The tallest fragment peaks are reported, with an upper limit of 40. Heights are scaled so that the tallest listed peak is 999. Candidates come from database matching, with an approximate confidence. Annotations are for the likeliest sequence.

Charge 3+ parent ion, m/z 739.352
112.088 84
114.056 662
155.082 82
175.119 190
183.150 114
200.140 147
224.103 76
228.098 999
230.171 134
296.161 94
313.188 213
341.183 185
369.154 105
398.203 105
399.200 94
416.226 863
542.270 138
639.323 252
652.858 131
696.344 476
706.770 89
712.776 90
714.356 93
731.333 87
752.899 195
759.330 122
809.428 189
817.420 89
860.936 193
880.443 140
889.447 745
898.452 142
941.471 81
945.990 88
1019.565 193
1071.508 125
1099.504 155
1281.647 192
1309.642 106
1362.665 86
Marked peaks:
y1: 175.119
y4: 416.226
y7²⁺: 369.154
b1: 114.056
b2: 228.098
b3: 341.183
b4: 398.203
b10: 1099.504
b12: 1309.642
b16²⁺: 817.420
y4-NH3: 399.200
y6-H3PO4: 542.270
y7-H3PO4: 639.323
y8-H3PO4: 696.344
y9-H3PO4: 809.428
y11-H3PO4: 1019.565
y13-H3PO4²⁺: 652.858
y15-H3PO4²⁺: 752.899
y17-H3PO4²⁺: 860.936
y18-H3PO4²⁺: 889.447
y19-H3PO4²⁺: 945.990
a3: 313.188
a10: 1071.508
a12: 1281.647
int. GP: 155.082
imm. R-NH3: 112.088
Putative IDs: {"[+42.0106]-ANLGSEAEREPLLGPGS[+79.9663]PGSR": "99%"}
Chemical formula: C89H147N28O36P
Intensity explained: 82%
Bond coverage: 10 of 20
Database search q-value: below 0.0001
Protein match: Major facilitator superfamily domain-containing protein 8 (Mfsd8, Q8BH31)
Location: 2-22
Species: Mus musculus
Precursor neutral mass: 2215.034 Da

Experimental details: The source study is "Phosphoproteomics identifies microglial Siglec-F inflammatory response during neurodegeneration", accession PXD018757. Derived from Mus musculus. Proteins were digested with trypsin. Fragmentation by HCD.